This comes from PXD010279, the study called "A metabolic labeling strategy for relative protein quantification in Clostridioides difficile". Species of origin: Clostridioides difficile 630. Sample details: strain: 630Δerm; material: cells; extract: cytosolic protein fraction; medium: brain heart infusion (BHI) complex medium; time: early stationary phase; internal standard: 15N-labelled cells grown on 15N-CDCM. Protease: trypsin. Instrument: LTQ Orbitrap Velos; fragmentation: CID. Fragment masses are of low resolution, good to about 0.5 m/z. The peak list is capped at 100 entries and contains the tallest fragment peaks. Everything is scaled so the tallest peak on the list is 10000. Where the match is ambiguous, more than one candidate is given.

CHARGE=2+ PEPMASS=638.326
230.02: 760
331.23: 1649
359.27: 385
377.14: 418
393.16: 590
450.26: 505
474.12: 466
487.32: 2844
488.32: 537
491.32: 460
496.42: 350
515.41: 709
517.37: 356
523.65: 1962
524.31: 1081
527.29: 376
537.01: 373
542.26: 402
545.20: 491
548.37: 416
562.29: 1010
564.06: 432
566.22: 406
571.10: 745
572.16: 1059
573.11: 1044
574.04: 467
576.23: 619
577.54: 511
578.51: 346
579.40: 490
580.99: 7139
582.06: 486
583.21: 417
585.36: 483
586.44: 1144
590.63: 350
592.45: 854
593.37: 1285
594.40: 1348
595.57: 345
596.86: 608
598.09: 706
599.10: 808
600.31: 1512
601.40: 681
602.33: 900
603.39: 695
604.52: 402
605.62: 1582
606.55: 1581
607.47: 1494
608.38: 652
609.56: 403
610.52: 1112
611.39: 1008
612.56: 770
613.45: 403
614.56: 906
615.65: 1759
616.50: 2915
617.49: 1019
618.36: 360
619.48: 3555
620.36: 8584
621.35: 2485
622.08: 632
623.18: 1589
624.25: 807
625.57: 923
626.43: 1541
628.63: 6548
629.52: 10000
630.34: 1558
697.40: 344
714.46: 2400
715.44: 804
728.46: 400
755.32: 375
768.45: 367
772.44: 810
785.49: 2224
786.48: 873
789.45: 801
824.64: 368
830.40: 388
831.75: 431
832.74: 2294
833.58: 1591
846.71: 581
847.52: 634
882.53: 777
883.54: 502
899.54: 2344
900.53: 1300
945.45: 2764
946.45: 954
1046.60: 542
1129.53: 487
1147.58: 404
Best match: DNFNANIRPSK (99%)
Share of listed intensity explained: 38%; Protein: Cell wall binding protein cwp13 (cwp13, Q186V9); Position in protein: 270-280; Neutral mass: 1274.637 Da; Order not fixed by the main ion series: P9-S10
Ion assignments:
230.02 b2
331.23 y3
377.14 b3
450.26 y8^2
474.12 b4-17
487.32 y4
488.32 y4 iso1
491.32 b4
545.20 b5-17
562.29 b5
580.99 y10^2
600.31 y5
601.40 y5 iso1
629.52 precursor-18^2
697.40 y6-17
714.46 y6
715.44 y6 iso1
768.45 y7-17
772.44 b7-17
785.49 y7
786.48 y7 iso1
789.45 b7
882.53 y8-17
883.54 y8-17 iso1
899.54 y8
900.53 y8 iso1
945.45 b8
946.45 b8 iso1
1046.60 y9
1129.53 b10